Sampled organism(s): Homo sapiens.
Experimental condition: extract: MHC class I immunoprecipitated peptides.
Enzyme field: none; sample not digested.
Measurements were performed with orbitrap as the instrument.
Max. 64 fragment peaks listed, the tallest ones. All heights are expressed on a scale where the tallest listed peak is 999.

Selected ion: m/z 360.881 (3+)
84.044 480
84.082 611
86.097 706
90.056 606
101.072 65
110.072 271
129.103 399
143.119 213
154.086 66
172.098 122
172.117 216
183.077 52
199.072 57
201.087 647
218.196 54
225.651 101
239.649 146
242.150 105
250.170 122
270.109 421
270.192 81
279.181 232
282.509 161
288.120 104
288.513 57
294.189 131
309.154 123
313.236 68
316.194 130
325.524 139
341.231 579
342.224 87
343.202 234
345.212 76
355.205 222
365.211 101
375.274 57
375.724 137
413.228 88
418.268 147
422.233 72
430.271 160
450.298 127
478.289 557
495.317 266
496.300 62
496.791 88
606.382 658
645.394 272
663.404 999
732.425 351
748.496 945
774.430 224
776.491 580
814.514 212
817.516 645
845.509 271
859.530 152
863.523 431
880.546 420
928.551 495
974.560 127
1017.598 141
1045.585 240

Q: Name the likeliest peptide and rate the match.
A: RLAHKGISQA
Match probability: 99%

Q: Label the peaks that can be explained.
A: 663.40 b6; 748.50 a7; 86.10 imm(L/I); 606.38 b5; 201.09 y2-NH3; 84.08 imm(K-NH3); 90.06 y1; 776.49 b7; 341.23 b3; 478.29 b4; 84.04 imm(Q-NH3); 863.52 b8; 645.39 b6-H2O; 845.51 b8-H2O; 110.07 imm(H); 355.21 precursor-NH3³⁺; 239.65 b4²⁺; 450.30 a4; 974.56 b9-NH3; 288.12 y3-NH3; 270.19 b2; 313.24 a3; 101.07 imm(Q); 496.30 b9²⁺

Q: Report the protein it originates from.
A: Diacylglycerol lipase-beta (DAGLB, Q8NCG7), residues 402 to 411.

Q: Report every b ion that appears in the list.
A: b2, b3, b4, b5, b6, b7, b8 and b9.

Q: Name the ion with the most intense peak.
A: The signal at m/z 663.404 is annotated b6: the first 6 residues (RLAHKG), charge 1+.

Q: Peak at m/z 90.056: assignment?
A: Ion: y1. m/z: 90.056. Corresponds to the last residue (A), charge 1+.